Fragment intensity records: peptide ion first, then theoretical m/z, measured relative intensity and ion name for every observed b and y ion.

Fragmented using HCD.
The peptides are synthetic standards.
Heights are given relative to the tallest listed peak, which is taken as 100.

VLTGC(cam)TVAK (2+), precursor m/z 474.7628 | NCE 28
147.113, 4% (y1)
213.160, 28% (b2)
218.150, 2% (y2)
314.207, 3% (b3)
317.218, 2% (y3)
368.687, 5% (y7++)
418.266, 1% (y4)
425.229, 3% (y8++)
578.297, 3% (y5)
635.318, 17% (y6)
736.366, 100% (y7)
849.450, 12% (y8)

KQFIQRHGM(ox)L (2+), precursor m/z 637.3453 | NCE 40
132.102, 20% (y1)
257.161, 69% (b2)
279.137, 10% (y2)
404.229, 36% (b3)
473.218, 31% (y4)
498.280, 12% (b8++)
517.313, 14% (b4)
573.298, 17% (y9++)
629.319, 24% (y5)
757.377, 64% (y6)
801.473, 14% (b6)
870.461, 65% (y7)
938.532, 12% (b7)
1017.530, 100% (y8)
1145.588, 39% (y9)

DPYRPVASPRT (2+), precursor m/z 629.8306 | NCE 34
120.066, 1% (y1)
213.087, 1% (b2)
364.208, 1% (y7++)
373.219, 1% (y3)
376.150, 1% (b3)
442.259, 1% (y8++)
443.725, 1% (b8++)
460.251, 1% (y4)
523.791, 1% (y9++)
531.289, 1% (y5)
532.251, 1% (b4)
570.301, 2% (b10++)
572.317, 100% (y10++)
727.410, 9% (y7)
799.410, 1% (b7)
886.442, 1% (b8)

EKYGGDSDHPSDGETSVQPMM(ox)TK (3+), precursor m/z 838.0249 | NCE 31
147.113, 21% (y1)
248.160, 17% (y2)
258.145, 18% (b2)
395.196, 16% (y3)
421.208, 41% (b3)
623.289, 100% (y5)
751.348, 19% (y6)
762.339, 27% (y14++)
945.393, 15% (b18++)
989.396, 35% (b9)
989.412, 35% (y18++)
1038.496, 15% (y9)
1046.433, 34% (y20++)
1127.965, 56% (y21++)